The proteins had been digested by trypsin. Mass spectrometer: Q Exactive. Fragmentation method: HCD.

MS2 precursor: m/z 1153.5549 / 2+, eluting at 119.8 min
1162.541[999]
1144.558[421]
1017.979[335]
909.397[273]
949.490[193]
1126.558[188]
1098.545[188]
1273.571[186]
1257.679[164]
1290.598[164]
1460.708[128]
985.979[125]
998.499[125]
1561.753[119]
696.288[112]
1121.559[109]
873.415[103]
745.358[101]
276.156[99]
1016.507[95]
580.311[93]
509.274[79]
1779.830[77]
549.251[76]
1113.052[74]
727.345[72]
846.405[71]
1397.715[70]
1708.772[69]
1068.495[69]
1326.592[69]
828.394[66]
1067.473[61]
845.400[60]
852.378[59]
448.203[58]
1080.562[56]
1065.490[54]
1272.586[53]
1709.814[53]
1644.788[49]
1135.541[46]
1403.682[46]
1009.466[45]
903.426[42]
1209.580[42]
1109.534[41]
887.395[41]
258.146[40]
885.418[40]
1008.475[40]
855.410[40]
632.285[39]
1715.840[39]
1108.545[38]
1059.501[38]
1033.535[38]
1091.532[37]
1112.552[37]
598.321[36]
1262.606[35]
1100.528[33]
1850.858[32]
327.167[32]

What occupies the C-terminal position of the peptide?
K, that is, lysine.

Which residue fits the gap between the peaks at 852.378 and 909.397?
The gap is 57.019, which matches glycine (G), residue mass 57.021.

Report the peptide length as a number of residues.
It has 24 residues.

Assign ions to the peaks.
{"y2-H2O": 258.146, "y2": 276.156, "internal PSAA": 327.167, "y4": 448.203, "b6-H2O": 509.274, "y5": 549.251, "b7-H2O": 580.311, "b7": 598.321, "y6-CH4SO": 632.285, "y6": 696.288, "b8-H2O": 727.345, "b8": 745.358, "b9-H2O": 828.394, "y9-CH4SO": 845.400, "b9": 846.405, "y8": 852.378, "b10-H2O": 885.418, "b10": 903.426, "y9": 909.397, "y21-CH4SO++": 985.979, "b11-H2O": 998.499, "y10": 1008.475, "y21-NH3++": 1009.466, "b11": 1016.507, "y21++": 1017.979, "y22-H2O++": 1059.501, "y11": 1065.490, "y22++": 1068.495, "b12-CH4SO": 1080.562, "y12-CH4SO": 1098.545, "precursor-CH4SO++": 1121.559, "b12-H2O": 1126.558, "b12": 1144.558, "y12": 1162.541, "y13-H2O": 1272.586, "y13-NH3": 1273.571, "y13": 1290.598, "b15": 1397.715, "y14": 1403.682, "y15": 1460.708, "y16": 1561.753, "y17-CH4SO": 1644.788, "y17": 1708.772, "y18": 1779.830, "y19": 1850.858}

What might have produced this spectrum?
LGTPSAAM(ox)TGIQPGVGGVM(ox)TGDEK
Est. probability: 0.99